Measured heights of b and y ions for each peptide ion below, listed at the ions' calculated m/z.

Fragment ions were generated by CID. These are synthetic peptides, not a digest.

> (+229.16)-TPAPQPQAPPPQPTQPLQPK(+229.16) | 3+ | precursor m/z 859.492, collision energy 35
331.218 10 b1+
376.276 30 y1+
406.266 20 y5++
473.328 110 y2+
499.308 40 b3+
569.345 60 y8++
601.387 20 y3+
681.901 20 y10++
724.419 110 b5+
730.427 70 y11++
778.954 999 y12++
811.524 160 y5+
814.472 330 y13++
821.472 10 b6+
927.028 110 y15++
939.582 10 y6+
949.530 70 b7+
1020.568 829 b8+
1039.583 30 y17++
1117.620 30 b9+
1123.628 20 y19++
1137.683 80 y8+
1439.784 50 b12+
1459.847 10 y11+
1556.900 30 y12+
1765.943 10 b15+

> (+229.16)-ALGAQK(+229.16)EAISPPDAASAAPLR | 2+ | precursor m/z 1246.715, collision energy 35
385.256 30 y3+
414.291 20 b2+
456.293 30 y4+
471.313 30 b3+
527.330 30 y5+
542.350 40 b4+
614.362 40 y6+
670.409 40 b5+
685.399 40 y7+
714.435 20 b10++
756.436 999 y8+
811.488 10 b12++
869.001 50 b13++
871.463 40 y9+
912.015 60 y16++
940.038 10 b15++
968.516 90 y10+
976.044 60 y17++
983.554 40 b16++
1011.563 80 y18++
1019.073 20 b17++
1027.666 130 b6+
1040.073 140 y19++
1054.591 110 b18++
1065.569 899 y11+
1096.615 90 y20++
1103.118 30 b19++
1152.601 689 y12+
1156.709 370 b7+
1159.660 60 b20++
1227.746 260 b8+
1265.685 130 y13+
1336.722 350 y14+
1340.830 699 b9+
1427.862 779 b10+
1465.765 150 y15+
1524.915 30 b11+
1736.995 889 b13+
1808.032 50 b14+
1823.022 80 y16+
1879.069 50 b15+
1951.081 10 y17+
1966.101 20 b16+

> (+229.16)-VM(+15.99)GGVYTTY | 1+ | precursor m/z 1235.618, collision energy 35
476.274 110 b2+
533.295 50 b3+
547.240 20 y4+
590.317 150 b4+
689.385 589 b5+
760.351 100 y7+
852.449 779 b6+
907.387 120 y8+
953.496 849 b7+
1054.544 999 b8+

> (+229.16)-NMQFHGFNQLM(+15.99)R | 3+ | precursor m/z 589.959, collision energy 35
175.119 30 y1+
322.154 20 y2+
344.213 60 b1+
435.238 90 y3+
441.219 10 y7++
444.223 769 b5++
472.734 390 b6++
475.254 140 b2+
509.748 220 y8++
546.268 240 b7++
563.297 539 y4+
603.312 669 b3+
667.319 280 b9++
677.340 220 y5+
712.832 50 y11++
723.861 140 b10++
750.381 999 b4+
797.379 220 b11++
824.408 190 y6+
881.430 739 y7+
887.440 60 b5+
1018.489 50 y8+

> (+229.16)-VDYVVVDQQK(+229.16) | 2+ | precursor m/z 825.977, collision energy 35
329.239 110 b1+
376.276 230 y1+
444.266 819 b2+
473.282 20 y6++
504.334 140 y2+
604.348 40 y8++
607.329 350 b3+
632.393 999 y3+
706.397 490 b4+
747.420 440 y4+
805.466 749 b5+
846.488 300 y5+
904.534 260 b6+
945.557 460 y6+
1019.561 939 b7+
1044.625 210 y7+
1147.620 100 b8+
1207.688 539 y8+
1275.678 70 b9+
1322.715 200 y9+

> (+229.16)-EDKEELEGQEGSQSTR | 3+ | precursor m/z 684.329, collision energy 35
246.132 30 y4++
276.167 50 y2+
363.199 180 y3+
366.192 10 b4++
382.680 10 y7++
430.714 50 b5++
446.710 70 y8++
474.240 60 b2+
475.220 100 y9++
487.256 180 b6++
491.257 120 y4+
539.742 70 y10++
551.777 400 b7++
578.289 230 y5+
580.288 130 b8++
596.284 80 y11++
602.335 100 b3+
635.311 999 y6+
644.317 539 b9++
660.805 589 y12++
708.838 490 b10++
731.377 110 b4+
737.349 140 b11++
764.353 460 y7+
780.865 90 b12++
789.374 30 y14++
844.894 140 b13++
860.420 140 b5+
888.410 130 b14++
892.412 120 y8+
938.934 70 b15++
949.433 460 y9+
973.504 110 b6+
1078.476 130 y10+
1102.547 110 b7+
1159.568 40 b8+
1191.560 40 y11+

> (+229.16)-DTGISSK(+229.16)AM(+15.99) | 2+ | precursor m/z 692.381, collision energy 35
345.197 333 b1+
574.340 500 b7++
609.858 999 b8++
616.350 166 b4+
1039.566 166 y8+